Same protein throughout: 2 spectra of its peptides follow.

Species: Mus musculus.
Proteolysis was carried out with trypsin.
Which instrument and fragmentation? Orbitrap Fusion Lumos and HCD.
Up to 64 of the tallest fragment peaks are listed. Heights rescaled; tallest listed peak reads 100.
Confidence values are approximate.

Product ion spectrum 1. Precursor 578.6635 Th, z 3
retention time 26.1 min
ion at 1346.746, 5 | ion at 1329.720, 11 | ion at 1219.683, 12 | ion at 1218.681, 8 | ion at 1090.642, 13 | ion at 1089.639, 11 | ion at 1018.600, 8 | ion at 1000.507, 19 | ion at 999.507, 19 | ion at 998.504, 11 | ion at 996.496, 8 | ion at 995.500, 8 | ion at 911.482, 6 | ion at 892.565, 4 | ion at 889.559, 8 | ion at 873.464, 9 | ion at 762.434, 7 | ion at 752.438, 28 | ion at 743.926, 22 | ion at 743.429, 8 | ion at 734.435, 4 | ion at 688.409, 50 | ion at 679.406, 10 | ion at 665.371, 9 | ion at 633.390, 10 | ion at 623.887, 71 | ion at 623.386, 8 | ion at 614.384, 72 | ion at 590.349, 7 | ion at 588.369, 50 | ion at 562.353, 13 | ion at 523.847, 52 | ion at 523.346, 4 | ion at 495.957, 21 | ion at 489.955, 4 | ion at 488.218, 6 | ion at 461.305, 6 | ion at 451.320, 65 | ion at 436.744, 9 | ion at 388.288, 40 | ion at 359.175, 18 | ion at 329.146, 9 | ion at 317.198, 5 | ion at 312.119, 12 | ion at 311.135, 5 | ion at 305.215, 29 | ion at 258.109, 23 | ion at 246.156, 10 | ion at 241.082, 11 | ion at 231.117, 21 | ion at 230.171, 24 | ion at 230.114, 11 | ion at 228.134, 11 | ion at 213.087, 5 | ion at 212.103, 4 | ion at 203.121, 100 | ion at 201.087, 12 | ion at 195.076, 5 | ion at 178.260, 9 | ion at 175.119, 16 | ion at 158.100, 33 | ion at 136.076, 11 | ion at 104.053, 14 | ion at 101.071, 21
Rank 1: MVQEAEK[+304.2071]YK[+304.2071] [firm, 99%]
Fragment annotation:
ion at 1346.746, 5 <unknown> | ion at 1329.720, 11 <unknown> | ion at 1219.683, 12 <unknown> | ion at 1218.681, 8 <unknown> | ion at 1090.642, 13 <unknown> | ion at 1089.639, 11 <unknown> | ion at 1018.600, 8 <unknown> | ion at 1000.507, 19 <unknown> | ion at 999.507, 19 <unknown> | ion at 998.504, 11 <unknown> | ion at 996.496, 8 <unknown> | ion at 995.500, 8 <unknown> | ion at 911.482, 6 <unknown> | ion at 892.565, 4 <unknown> | ion at 889.559, 8 <unknown> | ion at 873.464, 9 <unknown> | ion at 762.434, 7 <internal EAEK[+304.2071]> | ion at 752.438, 28 <y7++> | ion at 743.926, 22 <y7-NH3++> | ion at 743.429, 8 <y7-H2O++> | ion at 734.435, 4 <unknown> | ion at 688.409, 50 <y6++> | ion at 679.406, 10 <y6-H2O++> | ion at 665.371, 9 <unknown> | ion at 633.390, 10 <internal AEK[+304.2071]> | ion at 623.887, 71 <y5++> | ion at 623.386, 8 <unknown> | ion at 614.384, 72 <y2> | ion at 590.349, 7 <unknown> | ion at 588.369, 50 <y4++> | ion at 562.353, 13 <internal EK[+304.2071]> | ion at 523.847, 52 <y3++> | ion at 523.346, 4 <unknown> | ion at 495.957, 21 <unknown> | ion at 489.955, 4 <unknown> | ion at 488.218, 6 <b4> | ion at 461.305, 6 <unknown> | ion at 451.320, 65 <y1> | ion at 436.744, 9 <unknown> | ion at 388.288, 40 <unknown> | ion at 359.175, 18 <b3> | ion at 329.146, 9 <internal QEA> | ion at 317.198, 5 <unknown> | ion at 312.119, 12 <unknown> | ion at 311.135, 5 <internal QEA-H2O> | ion at 305.215, 29 <cleaved tag> | ion at 258.109, 23 <internal QE> | ion at 246.156, 10 <unknown> | ion at 241.082, 11 <unknown> | ion at 231.117, 21 <b2> | ion at 230.171, 24 <unknown> | ion at 230.114, 11 <internal QE-CO> | ion at 228.134, 11 <internal VQ> | ion at 213.087, 5 <unknown> | ion at 212.103, 4 <unknown> | ion at 203.121, 100 <a2> | ion at 201.087, 12 <internal EA> | ion at 195.076, 5 <unknown> | ion at 178.260, 9 <unknown> | ion at 175.119, 16 <unknown> | ion at 158.100, 33 <unknown> | ion at 136.076, 11 <immonium Y> | ion at 104.053, 14 <immonium M> | ion at 101.071, 21 <immonium Q>

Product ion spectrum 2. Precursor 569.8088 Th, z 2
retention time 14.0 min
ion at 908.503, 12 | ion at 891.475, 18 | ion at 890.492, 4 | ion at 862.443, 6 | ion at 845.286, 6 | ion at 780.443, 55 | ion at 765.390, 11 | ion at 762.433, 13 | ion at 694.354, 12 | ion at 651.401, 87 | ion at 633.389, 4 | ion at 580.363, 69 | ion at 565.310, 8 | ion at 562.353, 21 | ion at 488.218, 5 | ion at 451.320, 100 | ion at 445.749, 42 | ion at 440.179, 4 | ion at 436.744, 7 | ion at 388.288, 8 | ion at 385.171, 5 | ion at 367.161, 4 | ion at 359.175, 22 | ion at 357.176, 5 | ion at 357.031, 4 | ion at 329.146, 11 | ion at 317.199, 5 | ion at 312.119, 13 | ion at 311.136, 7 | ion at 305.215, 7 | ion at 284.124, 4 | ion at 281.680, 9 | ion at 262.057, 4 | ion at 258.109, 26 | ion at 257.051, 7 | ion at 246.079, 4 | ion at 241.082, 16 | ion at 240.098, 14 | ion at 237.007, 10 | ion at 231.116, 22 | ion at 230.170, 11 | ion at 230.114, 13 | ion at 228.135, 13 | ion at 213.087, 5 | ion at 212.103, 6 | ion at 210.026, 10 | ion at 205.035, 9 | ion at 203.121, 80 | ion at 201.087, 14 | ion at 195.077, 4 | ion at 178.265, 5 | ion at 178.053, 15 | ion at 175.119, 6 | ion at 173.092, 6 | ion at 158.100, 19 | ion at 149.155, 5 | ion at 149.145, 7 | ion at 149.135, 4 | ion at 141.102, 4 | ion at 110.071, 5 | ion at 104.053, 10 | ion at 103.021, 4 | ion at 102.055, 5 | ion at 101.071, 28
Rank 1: MVQEAEK[+304.2071] [firm, 98%]
Fragment annotation:
ion at 908.503, 12 <y5> | ion at 891.475, 18 <y5-NH3> | ion at 890.492, 4 <y5-H2O> | ion at 862.443, 6 <unknown> | ion at 845.286, 6 <unknown> | ion at 780.443, 55 <y4> | ion at 765.390, 11 <unknown> | ion at 762.433, 13 <y4-H2O> | ion at 694.354, 12 <unknown> | ion at 651.401, 87 <y3> | ion at 633.389, 4 <y3-H2O> | ion at 580.363, 69 <y2> | ion at 565.310, 8 <unknown> | ion at 562.353, 21 <y2-H2O> | ion at 488.218, 5 <b4> | ion at 451.320, 100 <y1> | ion at 445.749, 42 <y5-H2O++> | ion at 440.179, 4 <unknown> | ion at 436.744, 7 <unknown> | ion at 388.288, 8 <unknown> | ion at 385.171, 5 <unknown> | ion at 367.161, 4 <unknown> | ion at 359.175, 22 <b3> | ion at 357.176, 5 <internal VQE> | ion at 357.031, 4 <unknown> | ion at 329.146, 11 <internal QEA> | ion at 317.199, 5 <unknown> | ion at 312.119, 13 <unknown> | ion at 311.136, 7 <internal QEA-H2O> | ion at 305.215, 7 <cleaved tag> | ion at 284.124, 4 <unknown> | ion at 281.680, 9 <unknown> | ion at 262.057, 4 <unknown> | ion at 258.109, 26 <internal QE> | ion at 257.051, 7 <unknown> | ion at 246.079, 4 <unknown> | ion at 241.082, 16 <unknown> | ion at 240.098, 14 <internal QE-H2O> | ion at 237.007, 10 <unknown> | ion at 231.116, 22 <b2> | ion at 230.170, 11 <unknown> | ion at 230.114, 13 <internal QE-CO> | ion at 228.135, 13 <internal VQ> | ion at 213.087, 5 <unknown> | ion at 212.103, 6 <unknown> | ion at 210.026, 10 <unknown> | ion at 205.035, 9 <unknown> | ion at 203.121, 80 <a2> | ion at 201.087, 14 <internal EA> | ion at 195.077, 4 <unknown> | ion at 178.265, 5 <unknown> | ion at 178.053, 15 <unknown> | ion at 175.119, 6 <unknown> | ion at 173.092, 6 <internal EA-CO> | ion at 158.100, 19 <unknown> | ion at 149.155, 5 <unknown> | ion at 149.145, 7 <unknown> | ion at 149.135, 4 <unknown> | ion at 141.102, 4 <unknown> | ion at 110.071, 5 <unknown> | ion at 104.053, 10 <immonium M> | ion at 103.021, 4 <unknown> | ion at 102.055, 5 <immonium E> | ion at 101.071, 28 <immonium Q>

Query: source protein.
Heat shock cognate 71 kDa protein (Hspa8, P63017).

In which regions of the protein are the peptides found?
MVQEAEK (518-524), MVQEAEKYK (518-526).

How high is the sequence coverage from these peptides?
9 out of 646 residues (1%).